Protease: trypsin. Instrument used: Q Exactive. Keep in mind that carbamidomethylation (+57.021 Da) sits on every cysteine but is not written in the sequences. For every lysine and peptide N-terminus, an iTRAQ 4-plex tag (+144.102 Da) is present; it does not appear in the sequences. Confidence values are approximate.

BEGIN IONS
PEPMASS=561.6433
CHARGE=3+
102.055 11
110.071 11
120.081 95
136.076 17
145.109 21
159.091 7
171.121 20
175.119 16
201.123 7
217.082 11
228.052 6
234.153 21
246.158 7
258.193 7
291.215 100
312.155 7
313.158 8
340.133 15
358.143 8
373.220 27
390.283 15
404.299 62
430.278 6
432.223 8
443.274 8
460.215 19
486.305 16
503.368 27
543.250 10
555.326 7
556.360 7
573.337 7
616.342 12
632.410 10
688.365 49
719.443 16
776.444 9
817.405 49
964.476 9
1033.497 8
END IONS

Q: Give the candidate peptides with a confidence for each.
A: LDISDEFSEVIK 99%

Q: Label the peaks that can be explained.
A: {"102.055": "immonium E", "120.081": "immonium F", "145.109": "whole tag", "201.123": "IS internal", "217.082": "SE internal", "258.193": "b1", "291.215": "y1", "373.220": "b2", "404.299": "y2", "486.305": "b3", "503.368": "y3", "555.326": "b4-H2O", "573.337": "b4", "632.410": "y4", "688.365": "b5", "719.443": "y5", "817.405": "b6", "964.476": "b7", "1033.497": "b8-H2O"}

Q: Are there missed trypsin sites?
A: Missed sites: 0.

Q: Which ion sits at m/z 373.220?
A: The signal at m/z 373.220 is annotated b2: the first 2 residues (LD), charge 1+.

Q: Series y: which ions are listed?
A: y1, y2, y3, y4 and y5.

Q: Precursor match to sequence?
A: Theoretical m/z 561.6412; mass error +3.7 ppm.